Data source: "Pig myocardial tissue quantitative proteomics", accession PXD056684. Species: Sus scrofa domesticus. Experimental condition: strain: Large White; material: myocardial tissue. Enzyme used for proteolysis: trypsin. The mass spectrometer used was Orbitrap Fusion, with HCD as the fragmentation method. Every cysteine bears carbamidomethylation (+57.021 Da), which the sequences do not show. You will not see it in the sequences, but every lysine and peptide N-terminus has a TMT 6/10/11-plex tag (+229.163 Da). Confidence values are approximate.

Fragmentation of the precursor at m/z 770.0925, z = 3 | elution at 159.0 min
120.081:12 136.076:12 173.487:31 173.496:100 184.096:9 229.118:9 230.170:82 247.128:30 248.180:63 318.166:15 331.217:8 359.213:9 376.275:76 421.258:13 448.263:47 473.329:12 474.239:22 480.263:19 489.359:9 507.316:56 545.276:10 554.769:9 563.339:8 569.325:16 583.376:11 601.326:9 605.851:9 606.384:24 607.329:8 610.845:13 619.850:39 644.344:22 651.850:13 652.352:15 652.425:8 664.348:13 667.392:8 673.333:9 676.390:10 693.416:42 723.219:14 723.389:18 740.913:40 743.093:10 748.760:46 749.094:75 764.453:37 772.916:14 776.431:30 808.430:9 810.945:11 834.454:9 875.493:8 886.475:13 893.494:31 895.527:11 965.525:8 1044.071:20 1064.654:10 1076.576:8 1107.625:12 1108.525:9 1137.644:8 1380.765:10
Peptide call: TIRPM[Oxidation]DIETIEASVMK
Chance of being right: 99%
Also possible: nothing close
Monoisotopic mass: 2307.2584 Da
Cleavages seen: 10 of 15
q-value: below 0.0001
Source protein: Pyruvate dehydrogenase E1 component subunit beta (PDHB, A0A8D1B2N4)
Position in protein: 271-286
Order not shown by the fragments: I2-D6, I7-E8
Fragment ions:
- 230.170: intact tag
- 376.275: y1
- 749.094: prec-CH4SO 3+ isotope
- 507.316: y2
- 748.760: prec-CH4SO 3+
- 693.416: y4
- 764.453: y5
- 893.494: y6
- 606.384: y3
- 480.263: b6 2+
- 652.352: b9 2+ isotope
- 772.916: b11 2+
- 651.850: b9 2+
- 1107.625: y8
- 583.376: b3-NH3
- 676.390: y4-NH3
- 601.326: b8 2+
- 808.430: b12 2+
- 1137.644: b8-CH4SO
- 331.217: b1
Probable co-eluting peptide: EDAVLEYLK [z=2] - b2 474.239, y2 489.359, b3 545.276, b4 644.344, y3 652.425, b6 886.475, y7 1064.654